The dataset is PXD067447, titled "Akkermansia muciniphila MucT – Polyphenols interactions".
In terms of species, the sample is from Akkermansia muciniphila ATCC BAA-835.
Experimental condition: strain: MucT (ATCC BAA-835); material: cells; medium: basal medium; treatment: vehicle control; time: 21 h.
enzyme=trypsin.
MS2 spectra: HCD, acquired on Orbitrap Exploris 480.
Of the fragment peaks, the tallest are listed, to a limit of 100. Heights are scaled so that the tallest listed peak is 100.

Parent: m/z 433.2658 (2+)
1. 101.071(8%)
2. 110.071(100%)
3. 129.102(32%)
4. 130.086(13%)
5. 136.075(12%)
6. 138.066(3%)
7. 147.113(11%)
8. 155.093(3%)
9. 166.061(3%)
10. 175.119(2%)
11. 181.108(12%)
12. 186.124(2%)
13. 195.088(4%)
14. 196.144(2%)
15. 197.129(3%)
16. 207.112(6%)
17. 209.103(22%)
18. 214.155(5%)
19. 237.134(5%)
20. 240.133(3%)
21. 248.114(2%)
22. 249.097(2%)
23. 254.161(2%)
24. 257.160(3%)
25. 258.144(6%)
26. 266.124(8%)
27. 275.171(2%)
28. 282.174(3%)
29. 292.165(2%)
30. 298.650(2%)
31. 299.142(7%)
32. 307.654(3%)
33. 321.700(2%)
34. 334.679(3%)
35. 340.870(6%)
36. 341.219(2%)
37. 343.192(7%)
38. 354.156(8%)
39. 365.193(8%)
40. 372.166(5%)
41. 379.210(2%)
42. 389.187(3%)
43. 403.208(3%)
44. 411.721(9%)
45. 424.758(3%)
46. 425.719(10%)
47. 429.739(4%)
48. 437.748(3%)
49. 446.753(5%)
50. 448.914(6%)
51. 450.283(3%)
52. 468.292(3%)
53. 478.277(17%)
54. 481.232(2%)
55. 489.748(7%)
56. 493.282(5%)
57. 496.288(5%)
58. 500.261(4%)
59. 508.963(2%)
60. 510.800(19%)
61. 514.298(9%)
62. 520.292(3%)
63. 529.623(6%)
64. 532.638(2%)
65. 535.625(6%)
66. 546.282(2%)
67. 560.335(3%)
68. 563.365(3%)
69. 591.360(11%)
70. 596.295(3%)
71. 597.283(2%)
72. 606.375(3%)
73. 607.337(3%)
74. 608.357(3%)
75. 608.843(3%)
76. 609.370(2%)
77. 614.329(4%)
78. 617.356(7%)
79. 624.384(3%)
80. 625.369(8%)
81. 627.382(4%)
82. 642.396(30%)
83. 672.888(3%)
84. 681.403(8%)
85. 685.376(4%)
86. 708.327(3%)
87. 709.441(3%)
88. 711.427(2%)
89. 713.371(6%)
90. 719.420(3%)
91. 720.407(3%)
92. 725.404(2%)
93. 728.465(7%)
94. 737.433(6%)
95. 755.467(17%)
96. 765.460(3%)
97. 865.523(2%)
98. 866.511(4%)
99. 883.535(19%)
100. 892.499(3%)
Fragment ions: y(1) +K = 147.113 | y(2) +Q = 275.171 | y(7) = 728.465 | b(2) +HG = 195.088 | b(3) +A = 266.124 | b(4) +V = 365.193 | b(5) +L = 478.277 | b(6) +L = 591.360 | b(7) +Q = 719.420 | y(1)-H2O = 129.102 | y(1)-NH3 = 130.086 | y(2)-H2O = 257.160 | y(2)-NH3 = 258.144 | b(3)-H2O = 248.114 | a(5) = 450.283 | a(6) = 563.365 | precursor = 865.523 | GAVL internal = 341.219 | immonium Q = 101.071 | immonium H = 110.071
Best match: HGAVLLQK
How sure: confident, 99%
PTMs: none
Monoisotopic mass: 864.5181 Da
Precursor mass error: -1.3 ppm
Bond coverage: 7 of 7
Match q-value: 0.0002
Taxon: Akkermansia muciniphila
Neutral mass: 864.517 Da
Order not shown by the fragments: none
Probably co-isolated: HAYKNVHQIPRLEK, charge 4, m/z 434.00; its peaks: b(2) = 209.103 | b(3) = 372.166 | b(4) = 500.261 | y(5) = 642.396 | b(6) = 713.371 | y(7) = 883.535